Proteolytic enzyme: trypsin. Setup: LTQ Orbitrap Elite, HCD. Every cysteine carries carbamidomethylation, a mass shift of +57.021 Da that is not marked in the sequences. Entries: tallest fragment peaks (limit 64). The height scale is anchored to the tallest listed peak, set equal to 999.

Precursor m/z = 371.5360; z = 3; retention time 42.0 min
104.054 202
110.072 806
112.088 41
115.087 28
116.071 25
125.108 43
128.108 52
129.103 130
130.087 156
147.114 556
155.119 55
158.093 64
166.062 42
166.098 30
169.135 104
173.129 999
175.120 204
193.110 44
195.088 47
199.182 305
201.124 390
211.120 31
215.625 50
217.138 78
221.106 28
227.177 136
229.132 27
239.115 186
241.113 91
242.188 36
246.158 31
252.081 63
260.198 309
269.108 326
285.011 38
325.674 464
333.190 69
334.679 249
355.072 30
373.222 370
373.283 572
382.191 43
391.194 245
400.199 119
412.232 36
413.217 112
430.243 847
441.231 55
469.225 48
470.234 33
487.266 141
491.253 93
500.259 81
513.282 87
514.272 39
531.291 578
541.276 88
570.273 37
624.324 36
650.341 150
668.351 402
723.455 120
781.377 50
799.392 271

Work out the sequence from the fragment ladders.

The precursor is at m/z 371.5360, its charge is 3+, and its neutral mass is 1111.586 Da.

y-ion series, C-terminus onward, starting at 19.018 (water plus a proton):
y1 175.120: +156.102 = R
y2 246.158: +71.038 = A
y3 333.190: +87.032 = S
y4 430.243: +97.053 = P
y5 531.291: +101.048 = T
y6 668.351: +137.060 = H
y7 799.392: +131.041 = M
Last y -> MH+ (whole peptide): 313.20 = a gap of unknown composition

That gives {313.20}MHTPSAR; these steps do not settle the rest.

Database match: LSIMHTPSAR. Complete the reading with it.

LSI accounts for the 313.20 gap (calc. 313.200).
Peptide mass: 1111.581 Da (calculated).

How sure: high, 99%
Peaks accounted for:
* 175.120 = y1
* 246.158 = y2
* 333.190 = y3
* 430.243 = y4
* 215.625 = y4++
* 531.291 = y5
* 668.351 = y6
* 334.679 = y6++
* 799.392 = y7
* 400.199 = y7++
* 500.259 = y9++
* 201.124 = b2
* 158.093 = y1-NH3
* 229.132 = y2-NH3
* 412.232 = y4-H2O
* 413.217 = y4-NH3
* 513.282 = y5-H2O
* 650.341 = y6-H2O
* 325.674 = y6-H2O++
* 781.377 = y7-H2O
* 391.194 = y7-H2O++
* 491.253 = y9-H2O++
* 173.129 = a2
* 211.120 = internal HT-CO
* 221.106 = internal HT-H2O
* 239.115 = internal HT
* 241.113 = internal MH-CO
* 269.108 = internal MH
* 382.191 = internal IMH
* 469.225 = internal SIMH
* 104.054 = M immonium
* 110.072 = H immonium
* 112.088 = R-NH3 immonium